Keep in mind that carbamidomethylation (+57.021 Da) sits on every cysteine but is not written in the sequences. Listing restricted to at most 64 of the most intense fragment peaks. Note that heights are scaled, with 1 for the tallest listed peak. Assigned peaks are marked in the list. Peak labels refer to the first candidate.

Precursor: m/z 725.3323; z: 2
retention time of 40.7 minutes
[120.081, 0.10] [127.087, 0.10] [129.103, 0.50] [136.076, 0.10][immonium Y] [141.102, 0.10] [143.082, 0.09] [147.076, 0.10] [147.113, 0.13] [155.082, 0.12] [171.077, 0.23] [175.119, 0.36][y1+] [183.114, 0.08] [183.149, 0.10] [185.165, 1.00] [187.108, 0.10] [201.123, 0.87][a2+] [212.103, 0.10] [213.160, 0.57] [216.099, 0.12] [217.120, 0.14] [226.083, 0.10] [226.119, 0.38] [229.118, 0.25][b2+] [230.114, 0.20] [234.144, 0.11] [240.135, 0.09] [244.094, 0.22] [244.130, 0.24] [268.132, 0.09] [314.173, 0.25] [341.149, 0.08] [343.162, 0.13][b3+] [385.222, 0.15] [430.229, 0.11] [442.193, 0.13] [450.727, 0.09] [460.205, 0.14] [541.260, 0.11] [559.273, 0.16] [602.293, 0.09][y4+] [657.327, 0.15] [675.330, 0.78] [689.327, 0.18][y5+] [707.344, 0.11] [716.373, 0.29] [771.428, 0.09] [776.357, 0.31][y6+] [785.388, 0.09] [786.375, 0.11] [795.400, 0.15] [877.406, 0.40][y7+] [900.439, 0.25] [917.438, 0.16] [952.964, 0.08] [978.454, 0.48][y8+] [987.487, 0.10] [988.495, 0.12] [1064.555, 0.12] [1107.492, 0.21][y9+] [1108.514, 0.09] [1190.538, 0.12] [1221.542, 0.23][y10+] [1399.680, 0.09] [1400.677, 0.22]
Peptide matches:
- DINETTSSYTYR (confidence 99%)
Formula: C61H92N16O25
Theoretical neutral mass: 1448.6420 Da
Share of listed intensity explained: 28%
Bonds covered: 8 of 11
Protein match: Beta subunit of fatty acid synthetase (FAS1_2, A0ABP0B1J6)
Location: 1784-1795
Residues whose order the peaks leave open: D1-I2, Y9-Y11

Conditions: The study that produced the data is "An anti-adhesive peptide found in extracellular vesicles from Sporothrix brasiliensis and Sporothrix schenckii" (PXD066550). Organism: Sporothrix sp. Protease used: trypsin. Precursors were fragmented using HCD; instrument: Orbitrap Exploris 480.